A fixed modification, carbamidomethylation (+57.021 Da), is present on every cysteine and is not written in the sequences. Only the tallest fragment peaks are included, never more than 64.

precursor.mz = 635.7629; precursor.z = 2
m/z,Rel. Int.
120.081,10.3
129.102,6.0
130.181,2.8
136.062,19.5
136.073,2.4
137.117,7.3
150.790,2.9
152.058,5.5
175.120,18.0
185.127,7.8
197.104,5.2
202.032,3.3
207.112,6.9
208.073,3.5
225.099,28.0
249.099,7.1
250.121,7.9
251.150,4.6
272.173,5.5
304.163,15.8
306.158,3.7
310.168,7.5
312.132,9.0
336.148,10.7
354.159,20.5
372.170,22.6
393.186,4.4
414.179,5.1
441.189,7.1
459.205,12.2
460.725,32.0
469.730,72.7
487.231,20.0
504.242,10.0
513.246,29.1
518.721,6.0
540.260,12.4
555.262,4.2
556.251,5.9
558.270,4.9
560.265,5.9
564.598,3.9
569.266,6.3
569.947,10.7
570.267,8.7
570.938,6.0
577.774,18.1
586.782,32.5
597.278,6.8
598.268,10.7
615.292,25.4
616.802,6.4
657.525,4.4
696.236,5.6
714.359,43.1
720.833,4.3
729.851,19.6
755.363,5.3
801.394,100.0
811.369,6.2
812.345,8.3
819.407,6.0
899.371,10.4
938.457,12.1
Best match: FSHSVQNS[Phospho]ER
Estimated confidence: 0.99
Modifications: phosphorylation on S8
Formula: C49H76N17O21P
Monoisotopic mass: 1269.5139 Da
Precursor mass error: -2.1 ppm
Bond coverage: 6 of 9
From protein: Late secretory pathway protein AVL9 homolog (AVL9, Q8NBF6)
Organism: Homo sapiens
Measured neutral mass: 1269.511 Da
Order taken from the database: F1-S2, Q6-S8
Matched peaks: y7-H3PO4 (801.394) | y8-H3PO4^2 (469.730) | y6-H3PO4 (714.359) | precursor-H3PO4^2 (586.782) | y9-H3PO4^2 (513.246) | internal-SH (225.099) | y5-H3PO4 (615.292) | b3 (372.170) | b3-H2O (354.159) | y4-H3PO4 (487.231) | y1 (175.120) | y2 (304.163) | b5-H2O (540.260) | b4 (459.205) | y8-H3PO4 (938.457) | y7 (899.371) | F immonium (120.081) | internal-SHS (312.132) | y6 (812.345) | b4-H2O (441.189) | a2 (207.112) | y8^2 (518.721) | y5-NH3 (696.236) | internal-SH-CO (197.104) | b5 (558.270)

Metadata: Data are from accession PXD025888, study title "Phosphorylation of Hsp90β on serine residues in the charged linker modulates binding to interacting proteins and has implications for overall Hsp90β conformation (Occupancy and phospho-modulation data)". Sample from Homo sapiens. Human Hsp90β phosphorylation at two linker serines was measured in cultured cell lines by targeted mass spectrometry, and compared across stresses, drugs and cellular compartments. Wild type and a non-phosphorylatable double alanine mutant were also compared for interacting proteins. Instrument used: Orbitrap Fusion.